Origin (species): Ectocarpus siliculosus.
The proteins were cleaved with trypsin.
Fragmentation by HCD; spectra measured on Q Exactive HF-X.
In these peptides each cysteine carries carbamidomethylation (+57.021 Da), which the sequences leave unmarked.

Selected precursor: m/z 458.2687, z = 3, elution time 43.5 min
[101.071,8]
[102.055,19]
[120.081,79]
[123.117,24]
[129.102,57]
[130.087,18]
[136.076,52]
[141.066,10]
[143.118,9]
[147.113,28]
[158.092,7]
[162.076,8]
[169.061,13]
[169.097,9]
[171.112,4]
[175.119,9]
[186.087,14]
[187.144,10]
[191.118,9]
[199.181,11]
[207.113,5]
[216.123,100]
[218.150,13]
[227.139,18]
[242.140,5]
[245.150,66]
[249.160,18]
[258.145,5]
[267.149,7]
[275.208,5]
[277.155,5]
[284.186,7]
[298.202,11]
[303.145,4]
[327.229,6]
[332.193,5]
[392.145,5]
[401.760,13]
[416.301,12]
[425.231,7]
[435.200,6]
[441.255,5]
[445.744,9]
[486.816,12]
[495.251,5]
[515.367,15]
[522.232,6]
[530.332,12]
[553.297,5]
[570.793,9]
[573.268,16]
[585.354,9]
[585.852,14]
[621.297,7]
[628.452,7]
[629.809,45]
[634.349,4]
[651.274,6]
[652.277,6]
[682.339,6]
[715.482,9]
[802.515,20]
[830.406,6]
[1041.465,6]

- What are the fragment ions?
  * 147.113 = y1
* 416.301 = y3
* 515.367 = y4
* 628.452 = y5
* 715.482 = y6
* 802.515 = y7
* 401.760 = y7++
* 486.816 = y9++
* 530.332 = y10++
* 186.087 = b2
* 129.102 = y1-H2O
* 130.087 = y1-NH3
* 585.354 = y11-H2O++
* 585.852 = y11-NH3++
* 169.061 = b2-NH3
* 158.092 = a2
* 258.145 = int SGL
* 101.071 = imm(Q)

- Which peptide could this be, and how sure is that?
  ANQSGLSSLVLRK
Estimated confidence: 99%
Not ruled out: none found
Another precursor seems to contribute: YRDSEEAFFEDYKK/4 at m/z 457.46, with y2 275.208, b3 435.200, b4 522.232, y4 553.297, b5 651.274, y5 682.339